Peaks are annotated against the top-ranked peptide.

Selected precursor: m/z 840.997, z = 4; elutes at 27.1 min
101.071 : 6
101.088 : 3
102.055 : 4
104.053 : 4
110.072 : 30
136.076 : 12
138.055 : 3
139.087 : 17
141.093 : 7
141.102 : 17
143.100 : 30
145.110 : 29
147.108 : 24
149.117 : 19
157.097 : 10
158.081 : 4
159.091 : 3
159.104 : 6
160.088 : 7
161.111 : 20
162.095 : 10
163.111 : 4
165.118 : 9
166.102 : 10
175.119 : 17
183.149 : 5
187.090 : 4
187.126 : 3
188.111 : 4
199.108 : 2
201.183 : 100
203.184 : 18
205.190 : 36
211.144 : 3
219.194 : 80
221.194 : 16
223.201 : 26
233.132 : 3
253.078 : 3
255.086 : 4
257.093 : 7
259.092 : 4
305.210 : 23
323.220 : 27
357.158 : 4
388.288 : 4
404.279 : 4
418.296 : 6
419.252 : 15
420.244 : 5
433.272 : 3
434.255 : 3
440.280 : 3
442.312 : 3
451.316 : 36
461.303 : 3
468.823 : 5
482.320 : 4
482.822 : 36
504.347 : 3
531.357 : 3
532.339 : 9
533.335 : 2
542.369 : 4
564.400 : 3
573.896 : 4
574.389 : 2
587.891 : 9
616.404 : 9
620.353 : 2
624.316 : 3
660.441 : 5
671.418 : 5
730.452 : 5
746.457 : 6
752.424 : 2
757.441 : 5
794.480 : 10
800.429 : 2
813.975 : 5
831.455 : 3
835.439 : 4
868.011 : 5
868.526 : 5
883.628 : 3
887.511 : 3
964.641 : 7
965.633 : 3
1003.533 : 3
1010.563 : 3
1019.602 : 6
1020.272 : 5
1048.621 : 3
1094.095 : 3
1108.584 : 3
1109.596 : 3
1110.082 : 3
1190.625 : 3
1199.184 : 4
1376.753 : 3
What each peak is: 101.071 = Imm-Q, 102.055 = Imm-E, 104.053 = Imm-M, 305.210 = cleaved tag, 419.252 = b1+, 442.312 = y2++, 451.316 = y1+, 482.822 = b3++, 504.347 = a2+, 531.357 = b4++, 532.339 = b2+, 542.369 = y4++, 587.891 = b5++, 616.404 = b6++, 671.418 = y6++, 730.452 = b8++, 757.441 = y8++, 794.480 = b9++, 813.975 = y9++, 868.011 = b10++, 883.628 = y2+, 887.511 = y10++, 964.641 = b3+, 1010.563 = b13++, 1094.095 = y14++, 1199.184 = y16++
Best match: [iTRAQ8plex]-NLK[iTRAQ8plex]PLGPMQFLGDEETVK[iTRAQ8plex]K[iTRAQ8plex], almost certain, 99%
Modifications: an iTRAQ 8-plex tag on the N-terminus, an iTRAQ 8-plex tag on K3, an iTRAQ 8-plex tag on K18 and an iTRAQ 8-plex tag on K19 | Elemental formula: C124[13C]28H254N36[15N]4O41S | Share of listed intensity explained: 23% | Bond coverage: 14 of 18 | Protein match: Phosphoglycerate mutase (A0A3Q1G514) | Organism: Acanthochromis polyacanthus

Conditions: The sample comes from Acanthochromis polyacanthus. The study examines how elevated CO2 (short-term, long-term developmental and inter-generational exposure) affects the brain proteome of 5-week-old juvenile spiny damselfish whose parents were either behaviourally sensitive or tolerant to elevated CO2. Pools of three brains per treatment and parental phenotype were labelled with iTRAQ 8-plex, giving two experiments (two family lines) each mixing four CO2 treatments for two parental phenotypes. Experimental condition: material: whole brain; time: juvenile, 5 weeks old; extract: protein, tryptic peptides, SCX fractionated; mixed channels: control and elevated CO2 (short-term, long-term, inter-generational) for sensitive and tolerant parental phenotypes. Proteolytic enzyme: trypsin. Instrument of acquisition: Q Exactive HF.